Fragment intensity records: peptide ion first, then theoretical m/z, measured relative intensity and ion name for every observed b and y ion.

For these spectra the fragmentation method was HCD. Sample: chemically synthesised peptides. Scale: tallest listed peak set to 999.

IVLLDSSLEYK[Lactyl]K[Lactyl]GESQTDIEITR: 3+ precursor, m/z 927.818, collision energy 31
{1448.723, 357} y12
{1333.725, 72} b11
{1248.607, 770} y11
{1191.585, 368} y10
{1076.039, 117} b18++
{1062.543, 850} y9
{1027.518, 42} y16++
{975.511, 406} y8
{970.546, 75} b9
{847.452, 786} y7
{824.923, 40} y13++
{746.404, 154} y6
{724.865, 73} y12++
{667.366, 139} b11++
{641.387, 59} b6
{631.377, 262} y5
{554.355, 82} b5
{488.259, 610} y8++
{389.251, 389} y3
{326.244, 542} b3
{276.167, 632} y2
{213.160, 999} b2
{175.119, 610} y1

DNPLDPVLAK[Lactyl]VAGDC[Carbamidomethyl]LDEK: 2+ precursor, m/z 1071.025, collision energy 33
{935.483, 65} b9
{864.446, 124} b8
{836.345, 209} y7
{751.362, 160} b7
{555.241, 311} b5
{504.266, 121} y4
{440.214, 250} b4
{391.182, 225} y3
{327.130, 641} b3
{276.155, 222} y2
{230.077, 999} b2
{147.113, 211} y1

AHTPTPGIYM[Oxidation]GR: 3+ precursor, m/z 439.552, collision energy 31
{910.445, 10} y8
{809.397, 43} y7
{775.410, 107} b8
{712.345, 385} y6
{662.326, 714} b7
{655.323, 142} y5
{623.306, 47} y11++
{542.239, 999} y4
{508.251, 305} b5
{469.740, 9} b9++
{407.204, 377} b4
{405.202, 287} y7++
{388.208, 18} b8++
{379.176, 444} y3
{331.666, 46} b7++
{328.165, 77} y5++
{310.151, 898} b3
{271.623, 151} y4++
{232.140, 269} y2
{209.103, 550} b2
{175.119, 950} y1

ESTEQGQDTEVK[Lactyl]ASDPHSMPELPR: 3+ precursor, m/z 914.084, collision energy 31
{1536.748, 139} y13
{1336.631, 394} y12
{1265.594, 173} y11
{1262.585, 27} y22++
{1178.562, 79} y10
{1147.540, 83} y20++
{1083.510, 192} y19++
{1065.450, 21} b19++
{1063.535, 999} y9
{1055.000, 212} y18++
{990.970, 140} y17++
{976.385, 39} b9
{966.483, 109} y8
{956.414, 34} b17++
{933.457, 165} y16++
{882.933, 277} y15++
{839.358, 48} b15++
{829.424, 509} y7
{818.412, 247} y14++
{768.877, 341} y13++
{760.311, 75} b7
{742.392, 232} y6
{738.328, 48} b13++
{668.819, 125} y12++
{633.301, 26} y11++
{611.351, 957} y5
{532.271, 461} y9++
{514.298, 14} y4
{483.745, 144} y8++
{415.215, 10} y7++
{385.256, 211} y3
{318.130, 160} b3
{272.172, 684} y2
{217.082, 129} b2
{175.119, 696} y1

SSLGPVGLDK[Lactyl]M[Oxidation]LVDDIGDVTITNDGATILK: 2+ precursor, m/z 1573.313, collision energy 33
{1859.960, 202} y18
{1760.891, 429} y17
{1645.864, 319} y16
{1417.753, 462} y14
{1245.705, 170} y12
{1146.636, 509} y11
{1045.589, 265} y10
{932.505, 999} y9
{831.457, 413} y8
{711.404, 232} b8
{602.387, 862} y6
{474.329, 323} y4
{260.197, 229} y2
{147.113, 140} y1

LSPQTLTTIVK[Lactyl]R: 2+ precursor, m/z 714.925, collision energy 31
{1315.758, 49} y11
{1228.726, 115} y10
{1131.673, 191} y9
{1054.614, 24} b10
{1003.615, 985} y8
{902.567, 402} y7
{842.462, 5} b8
{789.483, 910} y6
{741.414, 128} b7
{688.435, 419} y5
{658.383, 65} y11++
{640.366, 189} b6
{614.867, 999} y10++
{587.388, 159} y4
{566.340, 27} y9++
{527.282, 98} b5
{474.303, 199} y3
{395.245, 47} y6++
{375.235, 200} y2
{298.176, 43} b3
{201.123, 256} b2
{175.119, 556} y1

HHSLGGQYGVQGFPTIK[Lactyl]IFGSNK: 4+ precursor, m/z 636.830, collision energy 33
{1368.644, 268} b13
{1221.576, 88} b12
{1176.662, 489} y10
{1164.554, 81} b11
{1079.609, 153} y9
{1036.496, 287} b10
{978.562, 607} y8
{940.476, 47} b17++
{937.427, 437} b9
{880.406, 147} b8
{865.478, 654} y7
{783.876, 37} b15++
{717.343, 593} b7
{684.826, 227} b13++
{665.362, 728} y6
{627.320, 40} b17+++
{611.292, 513} b12++
{589.284, 136} b6
{588.835, 396} y10++
{582.781, 112} b11++
{552.278, 999} y5
{540.308, 78} y9++
{532.263, 82} b5
{518.752, 156} b10++
{489.785, 38} y8++
{489.237, 43} b14+++
{475.241, 88} b4
{469.217, 600} b9++
{440.707, 167} b8++
{433.243, 93} y7++
{405.209, 517} y4
{362.157, 64} b3
{359.175, 312} b7++
{348.188, 187} y3
{346.170, 126} b10+++
{313.147, 80} b9+++
{295.146, 72} b6++
{275.125, 237} b2
{266.635, 59} b5++
{261.156, 182} y2
{238.124, 25} b4++
{147.113, 330} y1

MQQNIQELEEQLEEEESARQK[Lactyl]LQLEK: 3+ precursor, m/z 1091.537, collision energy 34
{1659.855, 474} y13
{1329.659, 795} y21++
{1265.630, 504} y20++
{502.208, 529} b4
{389.239, 523} y3
{388.165, 382} b3
{276.155, 402} y2
{260.106, 999} b2

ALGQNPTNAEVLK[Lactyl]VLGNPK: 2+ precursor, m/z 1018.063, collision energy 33
{1677.917, 14} b16
{1665.917, 150} y15
{1551.874, 999} y14
{1507.812, 15} b14
{1454.821, 201} y13
{1408.743, 15} b13
{1353.774, 331} y12
{1239.731, 449} y11
{1208.627, 29} b12
{1168.694, 543} y10
{1095.543, 30} b11
{1039.651, 391} y9
{996.474, 32} b10
{940.583, 580} y8
{897.491, 38} y16++
{867.432, 59} b9
{833.462, 15} y15++
{827.499, 513} y7
{796.395, 37} b8
{776.441, 130} y14++
{682.352, 31} b7
{627.382, 536} y6
{581.304, 28} b6
{528.314, 683} y5
{484.251, 278} b5
{415.230, 610} y4
{370.208, 201} b4
{358.208, 203} y3
{244.166, 704} y2
{242.150, 85} b3
{185.128, 534} b2
{147.113, 77} y1